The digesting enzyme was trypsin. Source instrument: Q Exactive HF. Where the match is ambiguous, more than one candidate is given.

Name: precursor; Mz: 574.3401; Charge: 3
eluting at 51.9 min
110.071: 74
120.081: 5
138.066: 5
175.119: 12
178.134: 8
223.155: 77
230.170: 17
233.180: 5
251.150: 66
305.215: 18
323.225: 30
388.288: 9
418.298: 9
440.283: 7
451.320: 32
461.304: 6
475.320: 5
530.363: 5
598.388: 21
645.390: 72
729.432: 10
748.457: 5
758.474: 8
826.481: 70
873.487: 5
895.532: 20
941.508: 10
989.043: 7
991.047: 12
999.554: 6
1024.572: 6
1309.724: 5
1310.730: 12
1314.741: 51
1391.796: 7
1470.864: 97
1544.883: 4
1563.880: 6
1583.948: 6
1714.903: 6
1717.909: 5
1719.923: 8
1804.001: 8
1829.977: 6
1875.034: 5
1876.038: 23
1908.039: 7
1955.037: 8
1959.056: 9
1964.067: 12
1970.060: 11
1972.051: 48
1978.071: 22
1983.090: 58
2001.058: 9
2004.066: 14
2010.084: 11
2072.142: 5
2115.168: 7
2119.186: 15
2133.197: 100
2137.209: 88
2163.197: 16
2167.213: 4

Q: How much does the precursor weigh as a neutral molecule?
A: The calculation (m/z − 1.00728) × 3 returns 1719.998 Da.

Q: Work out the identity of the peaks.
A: y1 = 451.320 | y2 = 598.388 | y3 = 729.432 | y4 = 826.481 | y5 = 941.508 | y7 = 1470.864 | y8 = 1583.948 | b2 = 251.150 | b5 = 895.532 | a2 = 223.155 | internal PK[TMTpro]D = 645.390 | internal LPK[TMTpro]D = 758.474 | internal PK[TMTpro]DPM = 873.487 | H immonium = 110.071 | F immonium = 120.081 | whole tag = 305.215

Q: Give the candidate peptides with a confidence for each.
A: HLPK[TMTpro]DPMFK[TMTpro] (confidence 99%)

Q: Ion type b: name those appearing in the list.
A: b2 and b5.

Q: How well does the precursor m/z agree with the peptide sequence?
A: Referenced to the computed m/z of 574.3403, the error is -0.4 ppm.

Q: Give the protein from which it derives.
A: Citrate synthase, mitochondrial (Cs, Q8VHF5), residues 367 to 375; number of other genes with the same peptide: 1.

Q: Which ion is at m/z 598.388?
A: That's y2 at m/z 598.388, in other words the last 2 residues (FK), charge 1+.